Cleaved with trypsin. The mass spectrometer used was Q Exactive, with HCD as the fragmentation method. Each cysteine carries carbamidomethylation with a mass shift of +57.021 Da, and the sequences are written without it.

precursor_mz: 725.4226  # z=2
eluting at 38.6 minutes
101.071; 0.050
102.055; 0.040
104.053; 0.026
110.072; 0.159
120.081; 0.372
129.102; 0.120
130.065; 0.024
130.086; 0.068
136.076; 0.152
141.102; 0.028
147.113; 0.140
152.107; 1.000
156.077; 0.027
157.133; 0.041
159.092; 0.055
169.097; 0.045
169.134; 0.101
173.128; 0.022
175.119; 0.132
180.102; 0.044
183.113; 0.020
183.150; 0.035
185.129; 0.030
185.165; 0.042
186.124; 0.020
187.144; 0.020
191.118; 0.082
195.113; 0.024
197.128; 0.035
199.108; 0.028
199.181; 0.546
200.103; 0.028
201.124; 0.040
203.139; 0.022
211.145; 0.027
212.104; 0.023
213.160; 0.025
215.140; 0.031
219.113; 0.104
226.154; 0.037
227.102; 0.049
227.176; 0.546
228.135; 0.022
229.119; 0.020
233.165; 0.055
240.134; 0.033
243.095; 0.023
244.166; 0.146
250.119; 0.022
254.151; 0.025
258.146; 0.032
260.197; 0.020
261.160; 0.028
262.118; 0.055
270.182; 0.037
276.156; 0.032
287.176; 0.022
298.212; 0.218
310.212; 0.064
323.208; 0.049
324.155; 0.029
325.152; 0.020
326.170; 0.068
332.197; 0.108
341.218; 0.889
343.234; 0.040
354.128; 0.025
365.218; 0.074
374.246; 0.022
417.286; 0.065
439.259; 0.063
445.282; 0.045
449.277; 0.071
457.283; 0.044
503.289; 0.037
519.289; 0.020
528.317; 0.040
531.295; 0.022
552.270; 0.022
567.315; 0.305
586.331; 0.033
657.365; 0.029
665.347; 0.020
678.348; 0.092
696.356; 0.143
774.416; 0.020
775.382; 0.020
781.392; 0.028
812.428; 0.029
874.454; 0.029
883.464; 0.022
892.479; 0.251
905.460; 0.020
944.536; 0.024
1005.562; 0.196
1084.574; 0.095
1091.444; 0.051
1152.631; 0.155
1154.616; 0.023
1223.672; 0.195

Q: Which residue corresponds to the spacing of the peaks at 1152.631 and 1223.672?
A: For a gap of 71.041, the match is alanine (A), with residue mass 71.037.

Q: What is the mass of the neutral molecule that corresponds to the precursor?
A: 1448.831 Da, the result of (m/z minus 1.00728) times 2.

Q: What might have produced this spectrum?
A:
1) LLAFLK[+68.0262]EPEPPK - near certain

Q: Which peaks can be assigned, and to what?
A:
y3+: 341.218
a2+: 199.181
b2+: 227.176
F immonium: 120.081
y5+: 567.315
y7+: 892.479
b3+: 298.212
y8+: 1005.562
y10+: 1223.672
y9+: 1152.631
y2+: 244.166
y6+: 696.356
y1+: 147.113
y1-H2O+: 129.102
int. LAF: 332.197
int. AF: 219.113
y6-H2O+: 678.348
int. AF-CO: 191.118
y1-NH3+: 130.086
int. K[+68.0262]E: 326.170
a4+: 417.286
int. LK[+68.0262]: 310.212
int. LK[+68.0262]E: 439.259
int. FL-CO: 233.165
int. EP: 227.102
y3-H2O+: 323.208
b4+: 445.282
int. FLK[+68.0262]: 457.283
int. LA-CO: 157.133
int. AFLK[+68.0262]: 528.317
E immonium: 102.055
y2-H2O+: 226.154
y8++: 503.289
int. LA: 185.129
int. PEP: 324.155
int. EP-CO: 199.108
int. FL: 261.160
int. PP: 195.113
int. K[+68.0262]EPE: 552.270

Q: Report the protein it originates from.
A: 3-octaprenyl-4-hydroxybenzoate carboxy-lyase (ubiD, P58194), residues 91 to 102.

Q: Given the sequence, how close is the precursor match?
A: We calculate m/z 725.4212, so the error is +1.9 ppm.

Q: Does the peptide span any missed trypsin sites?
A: None.

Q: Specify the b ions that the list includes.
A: b2, b3 and b4.